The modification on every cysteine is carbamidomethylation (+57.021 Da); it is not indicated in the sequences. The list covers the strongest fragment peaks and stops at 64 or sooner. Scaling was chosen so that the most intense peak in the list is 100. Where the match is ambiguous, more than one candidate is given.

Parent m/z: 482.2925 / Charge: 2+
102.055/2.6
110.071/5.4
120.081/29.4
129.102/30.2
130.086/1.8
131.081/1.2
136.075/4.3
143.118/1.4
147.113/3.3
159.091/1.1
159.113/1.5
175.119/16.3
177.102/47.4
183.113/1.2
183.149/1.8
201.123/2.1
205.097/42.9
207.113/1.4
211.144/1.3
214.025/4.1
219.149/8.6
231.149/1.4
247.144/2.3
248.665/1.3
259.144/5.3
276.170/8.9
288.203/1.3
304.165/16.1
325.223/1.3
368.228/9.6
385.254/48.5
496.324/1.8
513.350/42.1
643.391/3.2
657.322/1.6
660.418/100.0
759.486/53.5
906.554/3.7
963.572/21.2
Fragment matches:
mz,ion
120.08,immonium F
175.12,y1
177.10,a2
183.15,internal PL-CO
205.10,b2
211.14,internal PL
219.15,internal FV-CO
247.14,internal FV
248.67,y4-NH3^2
276.17,a3
288.20,y2
304.17,b3
368.23,y3-NH3
385.25,y3
496.32,y4-NH3
513.35,y4
643.39,y5-NH3
660.42,y5
759.49,y6
906.55,y7
963.57,precursor
Plausible peptides:
1. GFVFKPLR | 99%
Mods: none; Elemental formula: C48H74N12O9; Monoisotopic mass: 962.5702 Da; Precursor mass error: +0.3 ppm; Bond coverage: 7 of 7; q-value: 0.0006; Precursor neutral mass: 962.570 Da; Order not fixed by the main ion series: none

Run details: The sample analysed here came from Xenopus laevis. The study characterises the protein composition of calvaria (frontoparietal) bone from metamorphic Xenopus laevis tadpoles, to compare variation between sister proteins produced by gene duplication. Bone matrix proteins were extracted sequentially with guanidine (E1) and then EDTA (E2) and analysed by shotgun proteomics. Sample conditions: material: calvaria bone (frontoparietal); time: stage NF60 (metamorphic tadpole). For digestion, trypsin was used. Measured on Q Exactive HF-X. Multiply charged fragments may be listed at their singly charged m/z, since the data were charge-deconvoluted.